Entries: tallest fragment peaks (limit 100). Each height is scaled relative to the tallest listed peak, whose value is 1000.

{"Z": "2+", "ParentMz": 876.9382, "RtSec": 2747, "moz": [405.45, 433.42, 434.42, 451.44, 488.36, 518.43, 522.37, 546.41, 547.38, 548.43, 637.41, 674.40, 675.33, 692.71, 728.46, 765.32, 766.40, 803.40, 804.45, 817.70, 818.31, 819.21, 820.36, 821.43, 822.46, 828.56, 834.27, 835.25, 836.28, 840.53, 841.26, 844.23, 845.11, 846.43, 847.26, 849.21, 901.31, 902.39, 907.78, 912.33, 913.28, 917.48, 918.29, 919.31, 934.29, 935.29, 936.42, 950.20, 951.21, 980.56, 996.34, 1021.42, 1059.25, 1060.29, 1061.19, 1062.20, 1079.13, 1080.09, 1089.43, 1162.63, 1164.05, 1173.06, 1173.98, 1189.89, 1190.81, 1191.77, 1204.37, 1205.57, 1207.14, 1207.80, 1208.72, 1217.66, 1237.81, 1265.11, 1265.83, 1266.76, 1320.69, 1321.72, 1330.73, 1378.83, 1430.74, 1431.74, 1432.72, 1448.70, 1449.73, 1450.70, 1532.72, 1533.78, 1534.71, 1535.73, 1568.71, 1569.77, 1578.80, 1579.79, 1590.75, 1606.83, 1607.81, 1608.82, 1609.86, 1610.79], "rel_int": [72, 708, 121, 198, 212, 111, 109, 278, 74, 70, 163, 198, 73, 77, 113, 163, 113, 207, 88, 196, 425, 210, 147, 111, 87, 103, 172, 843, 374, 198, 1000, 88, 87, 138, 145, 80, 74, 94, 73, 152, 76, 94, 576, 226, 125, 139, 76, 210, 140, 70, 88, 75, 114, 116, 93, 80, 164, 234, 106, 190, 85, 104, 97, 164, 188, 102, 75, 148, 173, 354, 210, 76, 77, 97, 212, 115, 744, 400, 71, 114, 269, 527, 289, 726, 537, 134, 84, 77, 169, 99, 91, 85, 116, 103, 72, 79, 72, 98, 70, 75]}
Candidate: [+304.2054]-QIQEDW[+31.9898]ELAER (confidence 0.90)
Matched intensity: 37%
Bonds covered: 8 of 10
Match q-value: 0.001
Observed mass: 1751.862 Da
Stretches of unproven order: W6-E7, A9-E10
Peak assignments:
835.25 y6
1320.69 y10
433.42 b1
918.29 b5
1431.74 b9-18
1321.72 y10 13C
836.28 y6 13C
1207.80 y9
546.41 b2
919.31 b5 13C
488.36 y4
1208.72 y9 13C
803.40 b4
674.40 b3
434.42 b1 13C
1578.80 b10
1378.83 b8
518.43 a2
1579.79 b10 13C
804.45 b4 13C
901.31 b5-17
547.38 b2 13C
675.33 b3 13C
405.45 a1

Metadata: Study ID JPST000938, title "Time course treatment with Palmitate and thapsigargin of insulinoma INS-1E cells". The sample was obtained from Rattus rattus. Recorded for this sample: material: INS-1E insulinoma cells; strain: INS-1E. The digest was prepared with trypsin. Spectra from LTQ Orbitrap Velos, fragmentation method CID. Fragment tolerance: 0.5 m/z.